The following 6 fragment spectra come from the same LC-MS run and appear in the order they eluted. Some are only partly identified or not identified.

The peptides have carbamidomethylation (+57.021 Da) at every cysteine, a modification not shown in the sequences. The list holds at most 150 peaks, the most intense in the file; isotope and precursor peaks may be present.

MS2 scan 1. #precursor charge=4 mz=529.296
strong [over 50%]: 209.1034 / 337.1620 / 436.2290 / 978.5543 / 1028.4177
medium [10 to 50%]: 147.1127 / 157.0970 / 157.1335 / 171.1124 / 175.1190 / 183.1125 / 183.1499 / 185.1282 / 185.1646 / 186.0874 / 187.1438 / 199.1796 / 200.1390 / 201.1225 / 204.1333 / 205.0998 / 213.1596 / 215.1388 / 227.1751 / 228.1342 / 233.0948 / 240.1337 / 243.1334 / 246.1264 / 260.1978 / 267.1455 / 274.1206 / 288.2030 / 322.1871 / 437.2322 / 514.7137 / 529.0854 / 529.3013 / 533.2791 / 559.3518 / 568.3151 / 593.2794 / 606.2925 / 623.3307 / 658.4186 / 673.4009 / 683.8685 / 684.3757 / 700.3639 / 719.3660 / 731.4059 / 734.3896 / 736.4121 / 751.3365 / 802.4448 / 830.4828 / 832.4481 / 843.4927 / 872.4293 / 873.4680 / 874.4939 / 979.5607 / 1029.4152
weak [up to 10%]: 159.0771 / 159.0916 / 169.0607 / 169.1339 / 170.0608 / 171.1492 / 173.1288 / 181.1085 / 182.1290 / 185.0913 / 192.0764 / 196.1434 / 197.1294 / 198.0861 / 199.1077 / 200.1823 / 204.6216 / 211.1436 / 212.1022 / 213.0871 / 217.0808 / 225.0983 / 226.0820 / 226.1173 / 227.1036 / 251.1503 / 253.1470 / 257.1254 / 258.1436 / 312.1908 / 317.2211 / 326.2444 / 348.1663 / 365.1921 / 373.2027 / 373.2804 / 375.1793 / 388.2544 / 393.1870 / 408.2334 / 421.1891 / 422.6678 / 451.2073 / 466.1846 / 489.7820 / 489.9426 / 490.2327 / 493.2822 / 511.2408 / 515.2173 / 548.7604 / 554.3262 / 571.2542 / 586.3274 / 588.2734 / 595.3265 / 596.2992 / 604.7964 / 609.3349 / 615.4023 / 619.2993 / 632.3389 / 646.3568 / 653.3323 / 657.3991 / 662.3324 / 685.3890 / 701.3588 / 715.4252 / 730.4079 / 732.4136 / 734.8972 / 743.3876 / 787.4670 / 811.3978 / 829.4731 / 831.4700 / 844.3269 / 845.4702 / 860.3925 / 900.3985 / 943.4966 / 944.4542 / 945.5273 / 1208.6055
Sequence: AHQVPITMEKPEHLELLK via the M+1 peak, probability 99%
Formula: C95H157N25O27S | Calculated mass: 2112.1401 Da | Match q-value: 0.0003 | Order taken from the database: A1-H2, M8-K10, P11-H13, L14-E15
Explained peaks: 147.1127 -> y1 | 260.1978 -> y2 | 373.2804 -> y3 | 187.1438 -> y3^2+ | 615.4023 -> y5 | 978.5543 -> y8 | 489.7820 -> y8^2+ | 683.8685 -> y11^2+ | 734.3896 -> y12^2+ | 489.9426 -> y12^3+ | 209.1034 -> b2 | 337.1620 -> b3 | 436.2290 -> b4 | 533.2791 -> b5 | 267.1455 -> b5^2+ | 646.3568 -> b6 | 609.3349 -> y10-18^2+ | 258.1436 -> b5-18^2+ | 181.1085 -> a2 | 408.2334 -> a4 | 312.1908 -> internal PIT | 365.1921 -> internal HQV | 490.2327 -> internal TMEK | 700.3639 -> internal PITMEK | 719.3660 -> internal PEHLEL | 437.2322 -> b4 isotope | 684.3757 -> y11^2+ isotope | 734.8972 -> y12^2+ isotope | 979.5607 -> y8 isotope

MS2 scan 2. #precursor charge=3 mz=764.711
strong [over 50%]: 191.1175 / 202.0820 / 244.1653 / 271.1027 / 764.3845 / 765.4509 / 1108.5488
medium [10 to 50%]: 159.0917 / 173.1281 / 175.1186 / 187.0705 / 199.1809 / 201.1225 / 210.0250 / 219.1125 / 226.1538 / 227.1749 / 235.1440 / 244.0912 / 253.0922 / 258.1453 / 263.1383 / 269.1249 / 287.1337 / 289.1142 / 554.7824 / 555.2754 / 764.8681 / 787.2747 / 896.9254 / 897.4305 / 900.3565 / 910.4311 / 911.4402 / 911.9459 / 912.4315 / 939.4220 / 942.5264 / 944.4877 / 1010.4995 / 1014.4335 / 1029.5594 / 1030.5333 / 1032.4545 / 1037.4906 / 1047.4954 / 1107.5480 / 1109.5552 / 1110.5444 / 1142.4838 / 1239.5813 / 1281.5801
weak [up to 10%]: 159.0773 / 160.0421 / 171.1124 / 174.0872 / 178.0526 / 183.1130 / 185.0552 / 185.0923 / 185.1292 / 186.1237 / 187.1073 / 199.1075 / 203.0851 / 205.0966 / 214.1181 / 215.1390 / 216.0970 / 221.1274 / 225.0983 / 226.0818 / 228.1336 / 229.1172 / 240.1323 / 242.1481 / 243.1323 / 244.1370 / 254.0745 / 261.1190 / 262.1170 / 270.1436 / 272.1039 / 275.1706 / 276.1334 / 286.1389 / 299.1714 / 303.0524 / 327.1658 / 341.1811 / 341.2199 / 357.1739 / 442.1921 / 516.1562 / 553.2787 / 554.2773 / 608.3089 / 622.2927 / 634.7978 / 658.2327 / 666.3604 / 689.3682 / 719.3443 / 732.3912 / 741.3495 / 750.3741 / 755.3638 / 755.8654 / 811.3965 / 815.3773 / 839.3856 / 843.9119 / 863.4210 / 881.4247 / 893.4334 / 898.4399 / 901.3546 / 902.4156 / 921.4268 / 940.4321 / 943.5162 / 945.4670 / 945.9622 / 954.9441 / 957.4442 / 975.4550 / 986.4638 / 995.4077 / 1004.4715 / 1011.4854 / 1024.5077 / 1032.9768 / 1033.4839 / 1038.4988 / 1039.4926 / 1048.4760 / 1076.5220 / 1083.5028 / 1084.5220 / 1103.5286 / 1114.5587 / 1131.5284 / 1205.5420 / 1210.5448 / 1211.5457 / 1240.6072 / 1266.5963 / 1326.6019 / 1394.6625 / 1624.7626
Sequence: IIN[+0.9840]EPTAASLAYGIDKEDDQK, probability 60%; else IINEPTAASLAYGIDKEDDQK via the M+1 peak, probability 5%
Either deamidation, or the instrument picked a heavier isotope.
Explained peaks, assuming the first: 275.1706 -> y2 | 1047.4954 -> y9 | 1210.5448 -> y10 | 1281.5801 -> y11 | 1394.6625 -> y12 | 741.3495 -> y13^2+ | 911.4402 -> y17^2+ | 1033.4839 -> y19^2+ | 227.1749 -> b2 | 258.1453 -> y2-17 | 881.4247 -> b9-17 | 199.1809 -> a2 | 911.9459 -> y17^2+ isotope | 1211.5457 -> y10 isotope

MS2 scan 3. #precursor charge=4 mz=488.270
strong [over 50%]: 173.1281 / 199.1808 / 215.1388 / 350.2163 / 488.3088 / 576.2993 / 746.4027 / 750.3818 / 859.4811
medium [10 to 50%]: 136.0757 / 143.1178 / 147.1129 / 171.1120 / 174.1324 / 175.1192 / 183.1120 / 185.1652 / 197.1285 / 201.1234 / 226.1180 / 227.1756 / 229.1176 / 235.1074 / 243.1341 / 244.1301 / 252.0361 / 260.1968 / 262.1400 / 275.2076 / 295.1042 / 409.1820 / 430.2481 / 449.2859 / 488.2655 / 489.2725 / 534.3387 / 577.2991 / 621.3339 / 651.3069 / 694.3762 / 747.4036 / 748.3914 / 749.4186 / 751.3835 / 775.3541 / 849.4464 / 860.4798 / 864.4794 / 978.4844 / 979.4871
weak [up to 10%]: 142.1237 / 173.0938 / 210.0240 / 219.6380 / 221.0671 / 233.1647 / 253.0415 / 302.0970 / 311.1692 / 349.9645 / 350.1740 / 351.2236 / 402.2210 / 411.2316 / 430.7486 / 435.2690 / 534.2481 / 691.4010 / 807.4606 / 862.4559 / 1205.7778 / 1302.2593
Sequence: VIHVGDEVEILGLGEDKK, probability 99%
Formula: C86H144N22O29 | Calculated mass: 1949.0470 Da | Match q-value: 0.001 | Order taken from the database: V1-H3, G5-D6, G12-L13, G14-D16
Explained peaks: 147.1129 -> y1 | 275.2076 -> y2 | 576.2993 -> y5 | 746.4027 -> y7 | 859.4811 -> y8 | 430.2481 -> y8^2+ | 350.2163 -> b3 | 449.2859 -> b4 | 621.3339 -> b6 | 311.1692 -> b6^2+ | 750.3818 -> b7 | 849.4464 -> b8 | 978.4844 -> b9 | 185.1652 -> a2 | 488.2655 -> precursor^4+ | 143.1178 -> internal LG-28 | 171.1120 -> internal LG | 199.1808 -> internal IL-28 | 201.1234 -> internal EV-28 | 215.1388 -> internal EI-28 | 227.1756 -> internal IL | 229.1176 -> internal EV | 243.1341 -> internal EI | 244.1301 -> internal DK | 302.0970 -> internal GDE | 409.1820 -> internal HVGD | 430.7486 -> y8^2+ isotope | 577.2991 -> y5 isotope | 747.4036 -> y7 isotope | 751.3835 -> b7 isotope | 860.4798 -> y8 isotope | 979.4871 -> b9 isotope

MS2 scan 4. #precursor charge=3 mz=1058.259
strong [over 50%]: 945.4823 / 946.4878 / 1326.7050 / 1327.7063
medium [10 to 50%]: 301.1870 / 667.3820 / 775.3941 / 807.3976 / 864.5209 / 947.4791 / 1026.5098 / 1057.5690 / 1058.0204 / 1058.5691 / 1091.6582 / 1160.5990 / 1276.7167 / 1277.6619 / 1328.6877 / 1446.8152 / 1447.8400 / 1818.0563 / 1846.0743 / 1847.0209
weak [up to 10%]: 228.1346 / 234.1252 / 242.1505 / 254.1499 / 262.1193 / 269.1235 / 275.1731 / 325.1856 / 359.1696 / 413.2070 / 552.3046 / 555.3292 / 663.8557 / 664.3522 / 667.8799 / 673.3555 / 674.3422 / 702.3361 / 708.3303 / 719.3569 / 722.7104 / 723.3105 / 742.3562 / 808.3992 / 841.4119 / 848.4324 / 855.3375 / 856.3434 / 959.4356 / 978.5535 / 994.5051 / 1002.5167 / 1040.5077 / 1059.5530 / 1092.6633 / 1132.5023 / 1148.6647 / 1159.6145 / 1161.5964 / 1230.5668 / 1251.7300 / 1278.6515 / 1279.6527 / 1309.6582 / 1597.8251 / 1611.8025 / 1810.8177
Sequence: VLADRPIVNLGQGLQGTIPNLNITTSGQPGK via the M+1 peak, probability 90%
Formula: C138H235N41O44 | Calculated mass: 3170.7412 Da | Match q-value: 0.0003 | Order taken from the database: V1-R5, P6-V8, G16-I18, P19-L21, N22-I23, T25-Q28, P29-K31
Explained peaks: 301.1870 -> y3 | 674.3422 -> y7 | 775.3941 -> y8 | 1002.5167 -> y10 | 1326.7050 -> y13 | 663.8557 -> y13^2+ | 1597.8251 -> y16 | 555.3292 -> b5 | 864.5209 -> b8 | 978.5535 -> b9 | 1091.6582 -> b10 | 1148.6647 -> b11 | 1276.7167 -> b12 | 667.3820 -> b13^2+ | 1446.8152 -> b14 | 1846.0743 -> b18 | 1309.6582 -> y13-17 | 1818.0563 -> a18 | 228.1346 -> internal NL | 242.1505 -> internal LQ | 325.1856 -> internal IPN | 664.3522 -> y13^2+ isotope | 667.8799 -> b13^2+ isotope | 1092.6633 -> b10 isotope | 1327.7063 -> y13 isotope

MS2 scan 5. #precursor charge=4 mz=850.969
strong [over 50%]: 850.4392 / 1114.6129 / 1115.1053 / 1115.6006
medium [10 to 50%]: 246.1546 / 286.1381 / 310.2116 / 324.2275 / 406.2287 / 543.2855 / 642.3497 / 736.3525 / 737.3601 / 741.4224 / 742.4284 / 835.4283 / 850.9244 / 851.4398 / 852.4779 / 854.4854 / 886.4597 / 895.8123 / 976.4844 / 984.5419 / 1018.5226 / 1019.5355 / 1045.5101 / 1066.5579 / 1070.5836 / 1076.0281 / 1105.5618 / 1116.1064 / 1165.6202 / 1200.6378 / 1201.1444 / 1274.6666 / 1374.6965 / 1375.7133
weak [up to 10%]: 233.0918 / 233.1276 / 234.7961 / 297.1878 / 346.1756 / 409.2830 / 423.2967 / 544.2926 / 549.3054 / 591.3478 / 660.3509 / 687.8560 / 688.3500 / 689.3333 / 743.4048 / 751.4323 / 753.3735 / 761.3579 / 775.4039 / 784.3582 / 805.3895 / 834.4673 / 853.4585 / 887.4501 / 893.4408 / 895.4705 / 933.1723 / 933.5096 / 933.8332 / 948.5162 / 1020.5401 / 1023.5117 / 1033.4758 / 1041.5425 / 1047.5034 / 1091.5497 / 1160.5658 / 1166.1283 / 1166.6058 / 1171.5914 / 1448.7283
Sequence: IPLVVDNTFATPYLVRPIEYGADIVVHSATK via the M+2 peak, probability 90%
Formula: C158H248N38O45 | Calculated mass: 3397.8286 Da | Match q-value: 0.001 | Order taken from the database: I1-L3, V5-N7, T8-F9, P12-Y13, L14-Y20, G21-I24, S28-K31
Explained peaks: 406.2287 -> y4 | 543.2855 -> y5 | 642.3497 -> y6 | 741.4224 -> y7 | 549.3054 -> y11^2+ | 984.5419 -> y18^2+ | 1114.6129 -> y20^2+ | 743.4048 -> y20^3+ | 1200.6378 -> y22^2+ | 324.2275 -> b3 | 423.2967 -> b4 | 751.4323 -> b7 | 1070.5836 -> b10 | 834.4673 -> b8-18 | 310.2116 -> internal PLV | 544.2926 -> y5 isotope | 742.4284 -> y7 isotope | 1115.1053 -> y20^2+ isotope | 1115.6006 -> y20^2+ 2nd isotope | 1116.1064 -> y20^2+ 3rd isotope | 1201.1444 -> y22^2+ isotope

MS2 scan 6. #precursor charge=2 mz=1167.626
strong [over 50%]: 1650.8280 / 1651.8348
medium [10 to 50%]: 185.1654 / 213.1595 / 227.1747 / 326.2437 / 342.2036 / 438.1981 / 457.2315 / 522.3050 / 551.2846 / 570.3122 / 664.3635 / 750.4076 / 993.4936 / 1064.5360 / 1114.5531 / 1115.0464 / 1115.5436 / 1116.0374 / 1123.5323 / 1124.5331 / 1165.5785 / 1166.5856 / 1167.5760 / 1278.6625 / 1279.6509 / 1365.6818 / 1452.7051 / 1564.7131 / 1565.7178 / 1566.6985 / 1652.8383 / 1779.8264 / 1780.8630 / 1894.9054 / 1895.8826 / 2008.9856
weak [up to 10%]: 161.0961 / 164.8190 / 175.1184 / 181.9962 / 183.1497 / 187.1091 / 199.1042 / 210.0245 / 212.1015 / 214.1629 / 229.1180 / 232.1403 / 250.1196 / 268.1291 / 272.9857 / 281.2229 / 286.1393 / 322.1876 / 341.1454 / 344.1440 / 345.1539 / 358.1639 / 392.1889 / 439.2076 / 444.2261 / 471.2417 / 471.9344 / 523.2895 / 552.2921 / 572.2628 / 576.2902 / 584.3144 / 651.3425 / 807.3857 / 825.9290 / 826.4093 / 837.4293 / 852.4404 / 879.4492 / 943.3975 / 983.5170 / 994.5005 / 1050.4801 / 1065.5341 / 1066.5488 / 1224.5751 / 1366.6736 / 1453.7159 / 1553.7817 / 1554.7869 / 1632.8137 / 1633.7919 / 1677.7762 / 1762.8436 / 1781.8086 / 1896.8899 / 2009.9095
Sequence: VLILDEPTSSLTANEVESLFR via the M+1 peak, probability 99%
Formula: C103H169N25O36 | Calculated mass: 2332.2162 Da | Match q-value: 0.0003 | Order taken from the database: V1-L2, D5-E6, S18-L19
Explained peaks: 175.1184 -> y1 | 322.1876 -> y2 | 522.3050 -> y4 | 651.3425 -> y5 | 750.4076 -> y6 | 879.4492 -> y7 | 993.4936 -> y8 | 1064.5360 -> y9 | 1165.5785 -> y10 | 1278.6625 -> y11 | 1365.6818 -> y12 | 1452.7051 -> y13 | 1553.7817 -> y14 | 1650.8280 -> y15 | 825.9290 -> y15^2+ | 1894.9054 -> y17 | 213.1595 -> b2 | 326.2437 -> b3 | 1632.8137 -> y15-18 | 1633.7919 -> y15-17 | 1762.8436 -> y16-17 | 185.1654 -> a2 | 227.1747 -> internal LI | 229.1180 -> internal LD | 268.1291 -> internal PTS-18 | 286.1393 -> internal PTS | 342.2036 -> internal ILD | 471.2417 -> internal ILDE | 214.1629 -> b2 isotope | 994.5005 -> y8 isotope | 1065.5341 -> y9 isotope | 1166.5856 -> y10 isotope | 1366.6736 -> y12 isotope | 1453.7159 -> y13 isotope | 1554.7869 -> y14 isotope | 1651.8348 -> y15 isotope | 1652.8383 -> y15 2nd isotope

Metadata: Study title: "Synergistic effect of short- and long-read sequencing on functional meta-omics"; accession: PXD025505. The study compares short-read, long-read and hybrid metagenomic assemblies for gene and protein prediction. For one human fecal sample from a healthy volunteer, metatranscriptomic and metaproteomic data were used to check the metagenome-based protein predictions. The single metaproteomic run is searched against the predicted protein databases. Sample details: organism: human gut metagenome; material: feces; clinical group: healthy; extract: protein fraction from sequential DNA/RNA/protein extraction, in-gel tryptic digest. Digestion was done with trypsin. MS/MS acquired on Q Exactive HF.